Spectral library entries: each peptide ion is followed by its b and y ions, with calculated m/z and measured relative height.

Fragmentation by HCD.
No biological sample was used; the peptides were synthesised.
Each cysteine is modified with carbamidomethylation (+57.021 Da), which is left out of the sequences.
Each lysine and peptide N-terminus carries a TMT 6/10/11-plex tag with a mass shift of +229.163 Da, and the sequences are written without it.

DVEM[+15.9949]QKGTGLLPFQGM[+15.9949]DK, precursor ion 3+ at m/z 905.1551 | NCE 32
345.197 (15.6) <b1>; 376.276 (53.1) <y1>; 444.266 (6.2) <b2>; 491.303 (9.4) <y2>; 534.273 (31.2) <y7^2>;
573.308 (12.5) <b3>; 590.815 (6.2) <y8^2>; 603.334 (9.4) <b6^2>; 631.844 (3.1) <b7^2>; 682.368 (6.2) <b8^2>;
695.360 (15.6) <y4>; 710.879 (15.6) <b9^2>; 767.421 (53.1) <b10^2>; 823.963 (100.0) <b11^2>; 848.402 (3.1) <b5>;
872.489 (9.4) <b12^2>; 933.532 (3.1) <y13^2>; 946.024 (6.2) <b13^2>; 970.487 (6.2) <y6>; 1010.053 (6.2) <b14^2>;
1067.539 (56.2) <y7>; 1169.595 (6.2) <b17^2>; 1180.623 (6.2) <y8>; 1205.660 (3.1) <b6>; 1350.729 (3.1) <y10>;
1533.835 (3.1) <b10>; 1646.919 (9.4) <b11>

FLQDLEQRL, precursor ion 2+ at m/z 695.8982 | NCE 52
132.102 (6.0) <y1>; 288.203 (12.0) <y2>; 377.239 (100.0) <b1>; 416.262 (22.0) <y3>; 490.323 (39.0) <b2>;
545.304 (33.0) <y4>; 618.381 (15.0) <b3>; 658.388 (9.0) <y5>; 733.408 (57.0) <b4>; 846.492 (2.0) <b5>;
901.474 (3.0) <y7>; 975.535 (1.0) <b6>; 1103.593 (1.0) <b7>

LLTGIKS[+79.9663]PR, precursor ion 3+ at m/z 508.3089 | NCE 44
175.119 (72.0) <y1>; 272.172 (100.0) <y2>; 343.254 (47.0) <b1>; 456.338 (24.0) <b2>; 542.878 (13.0) <b6^2>;
557.386 (15.0) <b3>; 614.407 (43.0) <b4>; 727.492 (7.0) <b5>

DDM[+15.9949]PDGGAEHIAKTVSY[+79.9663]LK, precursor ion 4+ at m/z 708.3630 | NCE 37
345.197 (7.0) <b1>; 376.276 (50.0) <y1>; 410.214 (4.0) <y4^2>; 460.224 (40.0) <b2>; 489.360 (20.0) <y2>;
566.663 (20.0) <y10^3>; 604.638 (9.0) <b13^3>; 607.260 (40.0) <b3>; 609.678 (3.0) <y11^3>; 633.357 (4.0) <y12^3>;
635.764 (27.0) <b10^2>; 638.321 (5.0) <b14^3>; 671.371 (19.0) <y14^3>; 688.901 (33.0) <y7^2>; 724.420 (100.0) <y8^2>;
742.064 (4.0) <y16^3>; 780.962 (55.0) <y9^2>; 819.422 (40.0) <y4>; 849.491 (23.0) <y10^2>; 914.013 (3.0) <y11^2>;
918.490 (14.0) <y5>; 933.382 (8.0) <b7>; 1004.419 (7.0) <b8>; 1019.538 (16.0) <y6>; 1133.462 (22.0) <b9>

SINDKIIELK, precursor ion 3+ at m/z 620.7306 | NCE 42
317.202 (49.0) <b1>; 376.276 (66.0) <y1>; 430.286 (21.0) <b2>; 489.360 (62.0) <y2>; 508.811 (48.0) <b5^2>;
544.329 (21.0) <b3>; 565.353 (35.0) <b6^2>; 601.418 (60.0) <y6^2>; 618.402 (49.0) <y3>; 621.895 (27.0) <b7^2>;
658.931 (6.0) <y7^2>; 659.356 (100.0) <b4>; 686.416 (45.0) <b8^2>; 715.953 (16.0) <y8^2>; 731.486 (47.0) <y4>;
742.958 (11.0) <b9^2>; 772.495 (6.0) <y9^2>; 1016.614 (4.0) <b5>; 1129.698 (4.0) <b6>

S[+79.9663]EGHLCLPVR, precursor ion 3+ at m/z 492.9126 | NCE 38
175.119 (44.0) <y1>; 186.124 (3.0) <y3^2>; 274.187 (3.0) <y2>; 322.681 (1.0) <y5^2>; 360.649 (60.0) <b4^2>;
371.240 (64.0) <y3>; 379.223 (2.0) <y6^2>; 397.169 (8.0) <b1>; 417.191 (11.0) <b5^2>; 447.753 (7.0) <y7^2>;
476.263 (5.0) <y8^2>; 484.324 (40.0) <y4>; 497.207 (17.0) <b6^2>; 526.211 (6.0) <b2>; 553.749 (4.0) <b7^2>;
583.233 (24.0) <b3>; 644.355 (100.0) <y5>; 720.292 (12.0) <b4>; 757.439 (50.0) <y6>; 833.376 (2.0) <b5>

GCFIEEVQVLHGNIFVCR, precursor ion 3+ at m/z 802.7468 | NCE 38
175.119 (19.0) <y1>; 287.192 (3.0) <b1>; 335.150 (9.0) <y2>; 434.218 (7.0) <y3>; 447.222 (15.0) <b2>;
501.751 (42.0) <y8^2>; 558.293 (4.0) <y9^2>; 581.286 (16.0) <y4>; 594.291 (39.0) <b3>; 607.827 (3.0) <y10^2>;
694.370 (10.0) <y5>; 707.375 (55.0) <b4>; 799.914 (4.0) <b12^2>; 808.413 (21.0) <y6>; 836.417 (54.0) <b5>;
850.433 (3.0) <y14^2>; 856.935 (9.0) <b13^2>; 865.435 (99.0) <y7>; 913.477 (4.0) <b14^2>; 965.460 (100.0) <b6>;
1002.494 (72.0) <y8>; 1036.545 (5.0) <b16^2>; 1064.528 (36.0) <b7>; 1115.578 (31.0) <y9>; 1116.561 (19.0) <b17^2>;
1192.587 (27.0) <b8>; 1214.646 (13.0) <y10>; 1291.655 (13.0) <b9>; 1342.705 (5.0) <y11>; 1404.740 (6.0) <b10>